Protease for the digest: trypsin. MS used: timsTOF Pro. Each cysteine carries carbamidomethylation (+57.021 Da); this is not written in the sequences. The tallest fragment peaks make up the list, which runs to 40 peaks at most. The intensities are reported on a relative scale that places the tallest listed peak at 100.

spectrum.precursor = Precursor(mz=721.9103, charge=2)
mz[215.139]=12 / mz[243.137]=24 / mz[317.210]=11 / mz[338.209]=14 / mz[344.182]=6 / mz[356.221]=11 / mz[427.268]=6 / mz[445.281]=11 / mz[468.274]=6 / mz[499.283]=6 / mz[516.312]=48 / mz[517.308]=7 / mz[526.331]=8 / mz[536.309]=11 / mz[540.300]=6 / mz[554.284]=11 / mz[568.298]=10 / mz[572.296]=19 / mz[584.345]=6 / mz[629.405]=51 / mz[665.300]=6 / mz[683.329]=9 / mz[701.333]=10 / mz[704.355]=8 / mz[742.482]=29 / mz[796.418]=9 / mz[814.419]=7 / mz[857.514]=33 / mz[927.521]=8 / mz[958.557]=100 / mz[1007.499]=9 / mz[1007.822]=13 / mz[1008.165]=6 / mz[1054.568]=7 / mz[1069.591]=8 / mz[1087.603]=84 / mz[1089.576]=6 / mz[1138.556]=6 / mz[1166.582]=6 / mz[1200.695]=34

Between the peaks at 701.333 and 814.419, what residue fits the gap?
The gap comes to 113.086. The residue that fits is leucine or isoleucine (L/I), residue mass 113.084.

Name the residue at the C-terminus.
Lysine, K.

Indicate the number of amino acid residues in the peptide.
Residues: 13.

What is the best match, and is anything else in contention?
ELIETDILAQVAK
Confidence: 99%

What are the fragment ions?
  958.557 y9
  1087.603 y10
  629.405 y6
  516.312 y5
  1200.695 y11
  857.514 y8
  742.482 y7
  243.137 b2
  338.209 b3-H2O
  215.139 a2
  445.281 y4
  356.221 b3
  701.333 b6
  568.298 b5-H2O
  683.329 b6-H2O
  796.418 b7-H2O
  1069.591 y10-H2O
  927.521 b8
  814.419 b7
  344.182 int. IET
  499.283 y5-NH3
  427.268 y4-H2O

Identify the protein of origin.
Uncharacterized protein (SAMN05444388_110131, A0A1M5STL3), residues 29 to 41.

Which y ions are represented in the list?
y4, y5, y6, y7, y8, y9, y10 and y11.

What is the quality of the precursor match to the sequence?
Error in ppm: +2.2 (calculated m/z 721.9087).